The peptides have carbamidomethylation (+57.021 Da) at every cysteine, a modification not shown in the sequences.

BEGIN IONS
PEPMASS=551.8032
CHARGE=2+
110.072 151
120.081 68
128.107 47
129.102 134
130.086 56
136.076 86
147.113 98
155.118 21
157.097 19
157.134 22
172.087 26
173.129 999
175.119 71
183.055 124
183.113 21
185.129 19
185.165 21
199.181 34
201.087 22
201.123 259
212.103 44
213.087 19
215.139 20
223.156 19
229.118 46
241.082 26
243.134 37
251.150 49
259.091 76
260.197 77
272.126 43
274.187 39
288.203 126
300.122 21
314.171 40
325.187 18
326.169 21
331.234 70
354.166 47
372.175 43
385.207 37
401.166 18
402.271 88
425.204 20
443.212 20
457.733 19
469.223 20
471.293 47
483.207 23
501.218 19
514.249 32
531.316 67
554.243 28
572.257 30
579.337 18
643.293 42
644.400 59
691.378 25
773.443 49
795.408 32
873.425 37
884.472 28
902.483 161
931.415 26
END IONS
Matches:
1. TVEEIEAALK 99%
Mods: none
Monoisotopic mass: 1101.5918 Da
Precursor error: +0.1 ppm
Matched intensity: 65%
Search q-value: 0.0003
Protein: 2-hydroxyacyl-CoA lyase (LOC118271809, A0A9R0ELX8)
Location: 549-558
Measured neutral mass: 1101.592 Da
Marked peaks: a2 173.129; b2 201.123; y8 902.483; y1-H2O 129.102; y1 147.113; y4 402.271; y2 260.197; int EE 259.091; y3 331.234; y5 531.316; y6 644.400; y1-NH3 130.086; y7 773.443; int EEI-H2O 354.166; int VE 229.118; int EEI 372.175; int EAA 272.126; int IEA 314.171; int IEAA 385.207; int EI 243.134; y8-H2O 884.472; int EE-H2O 241.082; int EA 201.087; int AL-CO 157.134; b2-H2O 183.113; int EIEA 443.212; int EI-CO 215.139; int EEIE 501.218; int AL 185.129

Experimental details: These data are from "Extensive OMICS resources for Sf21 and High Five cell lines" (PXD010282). Species in the dataset: Spodoptera frugiperda and Trichoplusia ni. Recorded for this sample: strain: Sf21; material: cells; extract: tryptic peptides, high pH reversed-phase prefractionated; method: MaxQuant Andromeda peak list, HCD FTMS. Proteolysis was carried out with trypsin. Fragment peaks have been charge-reduced to 1+ wherever their charge could be determined.